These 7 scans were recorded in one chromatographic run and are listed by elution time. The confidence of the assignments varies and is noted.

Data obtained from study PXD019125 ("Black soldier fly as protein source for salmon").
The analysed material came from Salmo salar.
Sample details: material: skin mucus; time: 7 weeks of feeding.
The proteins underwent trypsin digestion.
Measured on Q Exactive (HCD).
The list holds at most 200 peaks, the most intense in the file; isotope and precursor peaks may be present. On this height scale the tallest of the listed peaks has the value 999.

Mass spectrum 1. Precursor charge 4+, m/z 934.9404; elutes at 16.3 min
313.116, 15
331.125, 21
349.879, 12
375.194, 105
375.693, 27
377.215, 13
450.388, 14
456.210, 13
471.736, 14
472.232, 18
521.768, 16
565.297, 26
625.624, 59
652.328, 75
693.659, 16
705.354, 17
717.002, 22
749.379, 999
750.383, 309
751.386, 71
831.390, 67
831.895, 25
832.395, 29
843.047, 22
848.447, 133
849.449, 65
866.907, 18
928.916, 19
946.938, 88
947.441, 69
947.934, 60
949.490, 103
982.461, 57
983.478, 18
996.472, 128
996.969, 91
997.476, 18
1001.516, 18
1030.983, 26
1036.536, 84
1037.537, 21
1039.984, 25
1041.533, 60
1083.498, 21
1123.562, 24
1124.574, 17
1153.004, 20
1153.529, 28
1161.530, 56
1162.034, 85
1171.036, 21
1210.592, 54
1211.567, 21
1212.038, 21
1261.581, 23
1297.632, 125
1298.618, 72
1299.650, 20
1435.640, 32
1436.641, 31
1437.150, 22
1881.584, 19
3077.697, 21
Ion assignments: y3 +TTR 377.215 | y5 +ST 565.297 | y6 +S 652.328 | y7 +P 749.379 | y7++ 375.194 | y8 +V 848.447 | y9 +T 949.490 | y10 +S 1036.536 | y11 +S 1123.562 | y12 +S 1210.592 | y13 +S 1297.632 | b9++ 471.736 | b10 +V 1041.533 | b17++ 831.390 | b20++ +SSG 946.938 | b21++ +V 996.472 | b22++ +S 1039.984 | b22+++ 693.659 | b23++ +S 1083.498 | b22-H2O++ 1030.983 | b25-H2O++ 1161.530 | b26-NH3++ 1211.567 | b31-H2O++ 1435.640 | y7++ 13C 375.693 | y7 13C 750.383 | y7 13C2 751.386 | b17++ 13C 831.895 | b17++ 13C2 832.395 | y8 13C 849.449 | b20++ 13C 947.441 | b21++ 13C 996.969 | b21++ 13C2 997.476 | y10 13C 1037.537 | y11 13C 1124.574 | b25-H2O++ 13C 1162.034
Candidate sequences:
  SIQKSSSSHVSSSSSGQSSGVSSSSVSSSSTVPSSTTTR via the M+1 peak (90%)
PTMs: none | Elemental formula: C145H247N47O68 | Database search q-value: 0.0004 | Precursor neutral mass: 3735.732 Da (M+1 peak) | Order not fixed by the main ion series: S1-H9, S11-Q17, S18-G20, S24-V26, S35-T36, T37-R39

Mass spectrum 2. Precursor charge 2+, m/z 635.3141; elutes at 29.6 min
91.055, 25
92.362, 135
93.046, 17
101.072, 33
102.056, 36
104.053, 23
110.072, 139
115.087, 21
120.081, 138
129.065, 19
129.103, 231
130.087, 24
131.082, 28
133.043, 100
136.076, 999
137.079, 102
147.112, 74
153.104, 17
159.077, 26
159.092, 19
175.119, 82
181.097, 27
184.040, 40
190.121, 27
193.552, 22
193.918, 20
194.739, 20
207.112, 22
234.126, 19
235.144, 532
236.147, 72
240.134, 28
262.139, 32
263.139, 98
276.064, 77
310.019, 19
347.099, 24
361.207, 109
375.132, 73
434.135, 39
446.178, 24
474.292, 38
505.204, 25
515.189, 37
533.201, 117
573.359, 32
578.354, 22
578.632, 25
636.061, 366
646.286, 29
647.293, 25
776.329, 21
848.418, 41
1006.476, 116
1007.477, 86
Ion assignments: y1 +K 147.112 | y2 +D 262.139 | y3 +V 361.207 | y4 +I 474.292 | y5 +V 573.359 | y7 +C[Carbamidomethyl]D 848.418 | y9 +SA 1006.476 | b2 +YV 263.139 | y1-H2O 129.103 | y1-NH3 130.087 | a2 235.144 | internal-SA-CO 131.082 | internal-SA 159.077 | internal-C[Carbamidomethyl]D 276.064 | internal-AC[Carbamidomethyl]D 347.099 | internal-C[Carbamidomethyl]DV 375.132 | internal-SAC[Carbamidomethyl]D 434.135 | imm C(cam) 133.043 | imm Y 136.076 | imm Y 13C 137.079 | a2 13C 236.147 | y9 13C 1007.477
Candidate sequences:
  YVSAC[Carbamidomethyl]DVIVDK via the M+1 peak (99%)
PTMs: carbamidomethylation on C5 | Elemental formula: C55H89N13O19S | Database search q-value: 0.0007 | Precursor neutral mass: 1268.614 Da (M+1 peak) | Order not fixed by the main ion series: Y1-V2, S3-A4, C5-D6

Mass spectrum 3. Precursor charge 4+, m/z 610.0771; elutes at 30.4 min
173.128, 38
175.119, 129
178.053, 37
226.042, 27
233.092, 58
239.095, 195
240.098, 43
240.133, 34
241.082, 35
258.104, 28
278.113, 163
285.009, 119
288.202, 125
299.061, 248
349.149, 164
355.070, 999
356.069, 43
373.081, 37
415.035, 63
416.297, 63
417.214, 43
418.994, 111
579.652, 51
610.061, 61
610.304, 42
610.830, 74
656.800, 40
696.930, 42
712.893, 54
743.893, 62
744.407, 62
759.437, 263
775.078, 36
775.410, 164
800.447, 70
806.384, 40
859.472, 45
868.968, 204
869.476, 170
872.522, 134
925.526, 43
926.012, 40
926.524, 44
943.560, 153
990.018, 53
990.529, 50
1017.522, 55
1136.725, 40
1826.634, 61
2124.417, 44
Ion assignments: y1 +R 175.119 | y6 775.410 | y8 +LE 1017.522 | y12++ 743.893 | y13++ +L 800.447 | y14++ +H 868.968 | y14+++ 579.652 | y15++ +I 925.526 | y16++ +E 990.018 | y19+++ +SEQ 775.078 | a2 173.128 | y14++ 13C 869.476 | y16++ 13C 990.529
Candidate sequences:
  ISEQEIHLVRVDLEKQTNER via the M+1 peak (90%)
PTMs: none | Elemental formula: C103H174N32O36 | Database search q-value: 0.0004 | Precursor neutral mass: 2436.279 Da (M+1 peak) | Order not fixed by the main ion series: S2-Q4, V9-D12, L13-E14, K15-E19

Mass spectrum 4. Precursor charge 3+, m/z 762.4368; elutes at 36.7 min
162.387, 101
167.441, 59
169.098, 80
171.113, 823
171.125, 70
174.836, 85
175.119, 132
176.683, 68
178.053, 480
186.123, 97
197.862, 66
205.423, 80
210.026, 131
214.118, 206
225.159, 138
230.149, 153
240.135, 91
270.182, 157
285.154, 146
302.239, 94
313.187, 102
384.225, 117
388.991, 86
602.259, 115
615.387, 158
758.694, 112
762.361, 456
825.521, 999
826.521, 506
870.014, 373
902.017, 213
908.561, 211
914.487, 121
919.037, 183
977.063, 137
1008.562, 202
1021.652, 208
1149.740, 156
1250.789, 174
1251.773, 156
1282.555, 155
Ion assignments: y1 +R 175.119 | y5 615.387 | y7 +PI 825.521 | b2 +VA 171.113 | b3 +V 270.182 | b4 +N 384.225 | y8-CH4SO 908.561 | y10-CH4SO 1149.740 | y11-CH4SO 1250.789 | internal-AVN 285.154 | internal-VNV 313.187 | y7 13C 826.521
Candidate sequences:
  VAVNVEETKTKLM[Oxidation]PIVEIVR via the M+1 peak (90%)
PTMs: oxidation on M13 | Elemental formula: C101H178N26O31S | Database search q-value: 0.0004 | Precursor neutral mass: 2284.289 Da (M+1 peak) | Order not fixed by the main ion series: V1-A2, V5-M13, P14-I15, V16-V19

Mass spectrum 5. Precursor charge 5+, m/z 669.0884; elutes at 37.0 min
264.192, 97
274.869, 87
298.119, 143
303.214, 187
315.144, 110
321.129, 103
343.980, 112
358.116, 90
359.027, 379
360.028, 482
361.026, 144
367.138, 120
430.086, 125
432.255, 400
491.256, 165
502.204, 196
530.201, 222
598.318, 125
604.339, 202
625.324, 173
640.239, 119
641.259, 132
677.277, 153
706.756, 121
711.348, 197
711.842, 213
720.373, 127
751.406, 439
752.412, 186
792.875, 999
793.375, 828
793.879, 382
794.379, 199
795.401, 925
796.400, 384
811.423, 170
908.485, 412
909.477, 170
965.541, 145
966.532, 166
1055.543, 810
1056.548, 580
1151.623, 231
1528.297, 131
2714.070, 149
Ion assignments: y2 +KR 303.214 | y3 +E 432.255 | y6 +TFD 795.401 | y7 +I 908.485 | y8 +F 1055.543 | y10++ +GH 625.324 | y12++ +GD 711.348 | y13++ +Y 792.875 | b2 +WQ 315.144 | b10++ 640.239 | b2-NH3 298.119 | internal-GDGH 367.138 | y13++ 13C 793.375 | y13++ 13C2 793.879 | y13++ 13C3 794.379 | y6 13C 796.400 | y8 13C 1056.548
Candidate sequences:
  WQC[Carbamidomethyl]TNKEC[Carbamidomethyl]DGMC[Carbamidomethyl]AIYGDGHFITFDEKR via the M+3 peak (85%)
PTMs: carbamidomethylation on C3, carbamidomethylation on C8 and carbamidomethylation on C12 | Elemental formula: C142H208N40O46S4 | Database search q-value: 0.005 | Precursor neutral mass: 3340.406 Da (M+3 peak) | Order not fixed by the main ion series: W1-Q2, C3-G10, M11-I14, G16-D17, G18-H19, T22-D24, K26-R27

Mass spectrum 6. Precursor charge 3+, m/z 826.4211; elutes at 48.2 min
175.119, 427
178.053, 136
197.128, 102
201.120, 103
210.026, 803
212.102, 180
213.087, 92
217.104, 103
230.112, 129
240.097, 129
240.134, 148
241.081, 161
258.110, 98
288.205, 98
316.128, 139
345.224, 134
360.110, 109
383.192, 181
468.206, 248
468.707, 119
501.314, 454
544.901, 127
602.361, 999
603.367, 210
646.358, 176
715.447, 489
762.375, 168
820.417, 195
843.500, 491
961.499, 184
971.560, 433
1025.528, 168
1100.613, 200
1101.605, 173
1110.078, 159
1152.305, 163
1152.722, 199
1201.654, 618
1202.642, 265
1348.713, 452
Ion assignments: y1 +R 175.119 | y2 +L 288.205 | y3 +G 345.224 | y5 +GV 501.314 | y6 +T 602.361 | y7 +I 715.447 | y8 +Q 843.500 | y9 +Q 971.560 | y10 +E 1100.613 | y11 +T 1201.654 | y12 +F 1348.713 | y20++ 1110.078 | b2 +QE 258.110 | b2-H2O 240.097 | b2-NH3 241.081 | b5-NH3 468.206 | a2 230.112 | prec-NH3+++ 820.417 | internal-WE 316.128 | y6 13C 603.367
Candidate sequences:
  QEGLGAWEEKFTEQQITGVGLR via the M+1 peak (99%)
PTMs: none | Elemental formula: C109H170N30O36 | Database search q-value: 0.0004 | Precursor neutral mass: 2476.241 Da (M+1 peak) | Order not fixed by the main ion series: Q1-E2, G3-K10, G18-V19

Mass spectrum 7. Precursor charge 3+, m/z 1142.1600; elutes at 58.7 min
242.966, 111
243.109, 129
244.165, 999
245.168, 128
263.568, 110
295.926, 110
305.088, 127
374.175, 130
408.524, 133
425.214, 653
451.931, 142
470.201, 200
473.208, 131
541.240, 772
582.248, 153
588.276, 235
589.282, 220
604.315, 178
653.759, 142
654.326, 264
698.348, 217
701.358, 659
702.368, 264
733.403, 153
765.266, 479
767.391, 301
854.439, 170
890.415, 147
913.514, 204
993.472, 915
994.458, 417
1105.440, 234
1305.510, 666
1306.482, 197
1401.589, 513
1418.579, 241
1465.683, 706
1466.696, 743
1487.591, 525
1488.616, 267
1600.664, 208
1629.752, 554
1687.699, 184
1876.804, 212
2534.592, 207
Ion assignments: y2 +PK 244.165 | y5 +TC[Carbamidomethyl]V 604.315 | y8 +PEY 993.472 | y12 1487.591 | y13 +I 1600.664 | y14 +S 1687.699 | b6 765.266 | y2 13C 245.168
Candidate sequences:
  VMMDC[Carbamidomethyl]QP[Oxidation]GWEAIISTSISSC[Carbamidomethyl]C[Carbamidomethyl]PEYTC[Carbamidomethyl]VPK via the M+2 peak (45%)
  VMM[Oxidation]DC[Carbamidomethyl]QPGWEAIISTSISSC[Carbamidomethyl]C[Carbamidomethyl]PEYTC[Carbamidomethyl]VPK via the M+2 peak (25%)
  VM[Oxidation]MDC[Carbamidomethyl]QPGWEAIISTSISSC[Carbamidomethyl]C[Carbamidomethyl]PEYTC[Carbamidomethyl]VPK via the M+2 peak (15%)
  VMMDC[Carbamidomethyl]QPGW[Oxidation]EAIISTSISSC[Carbamidomethyl]C[Carbamidomethyl]PEYTC[Carbamidomethyl]VPK via the M+2 peak (5%)
The doubt is over which residue is modified.
Precursor neutral mass: 3423.458 Da (M+2 peak)